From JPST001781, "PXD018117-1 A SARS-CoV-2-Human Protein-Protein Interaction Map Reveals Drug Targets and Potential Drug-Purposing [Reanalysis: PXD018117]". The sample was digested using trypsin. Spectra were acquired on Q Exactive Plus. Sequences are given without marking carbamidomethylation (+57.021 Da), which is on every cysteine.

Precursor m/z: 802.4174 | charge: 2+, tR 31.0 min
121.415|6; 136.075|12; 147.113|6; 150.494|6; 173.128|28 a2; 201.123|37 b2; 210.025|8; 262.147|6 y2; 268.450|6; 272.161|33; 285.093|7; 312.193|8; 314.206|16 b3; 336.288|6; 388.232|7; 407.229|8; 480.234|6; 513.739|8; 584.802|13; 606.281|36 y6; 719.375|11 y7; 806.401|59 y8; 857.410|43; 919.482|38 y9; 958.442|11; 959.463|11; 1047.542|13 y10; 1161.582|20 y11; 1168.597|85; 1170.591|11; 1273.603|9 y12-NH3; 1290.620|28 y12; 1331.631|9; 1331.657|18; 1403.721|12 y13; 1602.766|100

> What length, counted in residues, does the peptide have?
It contains 15 residues.

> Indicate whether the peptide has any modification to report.
No modifications to list.

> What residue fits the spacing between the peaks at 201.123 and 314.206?
Here the gap is 113.083, a match for leucine or isoleucine (L/I) with its residue mass of 113.084.

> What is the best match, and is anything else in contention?
TVLENQLSISEGASR, probability 99%

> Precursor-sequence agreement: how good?
That is an error of -0.7 ppm, since the calculated m/z is 802.4179.

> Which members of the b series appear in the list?
b2 and b3.

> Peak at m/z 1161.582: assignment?
Ion: y11. m/z: 1161.582. Corresponds to the last 11 residues (NQLSISEGASR), charge 1+.

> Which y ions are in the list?
y2, y6, y7, y8, y9, y10, y11, y12 and y13.